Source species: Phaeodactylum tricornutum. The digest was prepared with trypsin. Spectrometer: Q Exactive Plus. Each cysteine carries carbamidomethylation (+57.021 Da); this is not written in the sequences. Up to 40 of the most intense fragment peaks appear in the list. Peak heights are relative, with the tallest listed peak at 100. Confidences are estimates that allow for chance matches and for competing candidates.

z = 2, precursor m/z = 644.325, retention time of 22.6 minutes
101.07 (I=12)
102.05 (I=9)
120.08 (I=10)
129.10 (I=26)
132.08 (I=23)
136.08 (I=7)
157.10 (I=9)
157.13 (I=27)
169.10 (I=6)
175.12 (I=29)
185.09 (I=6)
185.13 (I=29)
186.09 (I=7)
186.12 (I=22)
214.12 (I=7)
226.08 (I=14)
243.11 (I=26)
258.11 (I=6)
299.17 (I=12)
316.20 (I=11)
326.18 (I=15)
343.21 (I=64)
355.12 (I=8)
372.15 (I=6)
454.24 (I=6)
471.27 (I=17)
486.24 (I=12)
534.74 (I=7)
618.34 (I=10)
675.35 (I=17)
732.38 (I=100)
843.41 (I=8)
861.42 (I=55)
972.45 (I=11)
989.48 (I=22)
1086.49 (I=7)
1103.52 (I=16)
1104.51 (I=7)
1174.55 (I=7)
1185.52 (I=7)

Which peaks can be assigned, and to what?
y1 +R (175.12), y3 +PA (343.21), y4 +Q (471.27), y5 +F (618.34), y6 +G (675.35), y7 +G (732.38), y8 +E (861.42), y9 +Q (989.48), y10 +N (1103.52), y11 +A (1174.55), b2 +LA (185.13), b3 +N (299.17), y3-NH3 (326.18), y4-NH3 (454.24), y8-H2O (843.41), y9-NH3 (972.45), y9-H2O^2+ (486.24), y10-NH3 (1086.49), a2 (157.13), internal PA (169.10), internal AN (186.09), internal NQ (243.11), internal QE (258.11), internal NQE (372.15), imm(Q) (101.07), imm(E) (102.05), imm(F) (120.08)

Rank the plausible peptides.
LANQEGGFQPAR, 0.99